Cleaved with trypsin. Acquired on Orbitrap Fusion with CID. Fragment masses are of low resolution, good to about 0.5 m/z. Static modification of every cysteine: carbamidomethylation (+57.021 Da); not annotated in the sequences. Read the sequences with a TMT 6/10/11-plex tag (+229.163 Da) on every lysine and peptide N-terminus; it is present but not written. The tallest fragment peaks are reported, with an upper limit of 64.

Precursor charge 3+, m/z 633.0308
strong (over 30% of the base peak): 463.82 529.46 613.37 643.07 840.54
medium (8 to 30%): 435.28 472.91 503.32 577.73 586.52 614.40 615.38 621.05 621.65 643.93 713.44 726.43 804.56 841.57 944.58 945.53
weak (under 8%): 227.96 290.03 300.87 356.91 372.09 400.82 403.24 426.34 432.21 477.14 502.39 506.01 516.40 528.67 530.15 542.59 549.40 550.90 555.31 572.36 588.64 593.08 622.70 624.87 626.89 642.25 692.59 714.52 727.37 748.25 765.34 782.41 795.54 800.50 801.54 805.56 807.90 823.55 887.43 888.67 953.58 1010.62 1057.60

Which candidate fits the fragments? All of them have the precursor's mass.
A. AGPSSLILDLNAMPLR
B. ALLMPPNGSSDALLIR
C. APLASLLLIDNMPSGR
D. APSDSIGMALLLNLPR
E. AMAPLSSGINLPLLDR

E
Matching b and y ions: 3 for A, 2 for B, 3 for C, 3 for D and 20 for E.

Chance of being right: 99%
Labelled peaks: y5 613.37; b11²⁺ 643.07; y7 840.54; b8-H2O²⁺ 463.82; b9²⁺ 529.46; b8 944.58; b5 713.44; y6 726.43; b3 503.32; y7 13C 841.57; y5 13C 614.40; b14²⁺ 804.56; b8²⁺ 472.91; b10²⁺ 586.52; b8 13C 945.53; b6-H2O 782.41; b6 800.50; y8 953.58; y11²⁺ 593.08; b7 887.43; a4 572.36; y9²⁺ 506.01; y10²⁺ 549.40; y9 1010.62; y3 403.24; b5 13C 714.52; b9 1057.60; y6 13C 727.37; b6 13C 801.54; b2 432.21; y4 516.40